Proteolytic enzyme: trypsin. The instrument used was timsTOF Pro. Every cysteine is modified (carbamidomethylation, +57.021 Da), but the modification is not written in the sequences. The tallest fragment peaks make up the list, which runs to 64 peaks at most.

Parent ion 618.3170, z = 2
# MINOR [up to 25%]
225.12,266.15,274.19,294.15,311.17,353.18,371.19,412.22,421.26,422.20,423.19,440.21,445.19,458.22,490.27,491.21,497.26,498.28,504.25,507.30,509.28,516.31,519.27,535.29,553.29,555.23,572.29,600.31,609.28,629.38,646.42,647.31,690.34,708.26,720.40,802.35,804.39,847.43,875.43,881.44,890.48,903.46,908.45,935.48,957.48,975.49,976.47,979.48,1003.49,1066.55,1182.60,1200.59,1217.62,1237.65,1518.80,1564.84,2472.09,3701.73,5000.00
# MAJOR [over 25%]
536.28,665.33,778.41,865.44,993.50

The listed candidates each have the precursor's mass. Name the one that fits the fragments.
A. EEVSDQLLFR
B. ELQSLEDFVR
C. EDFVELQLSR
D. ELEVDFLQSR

The answer is B. Totals of matched b and y ions: 1 for A, 10 for B, 1 for C and 2 for D.

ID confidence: 99%
Fragment ions: 274.19 = y(2); 421.26 = y(3); 536.28 = y(4); 665.33 = y(5); 778.41 = y(6); 865.44 = y(7); 993.50 = y(8); 497.26 = y(8)(2+); 371.19 = b(3); 458.22 = b(4); 647.31 = y(5)-18; 847.43 = y(7)-18; 975.49 = y(8)-18; 976.47 = y(8)-17; 225.12 = b(2)-18; 353.18 = b(3)-18; 440.21 = b(4)-18; 445.19 = int SLED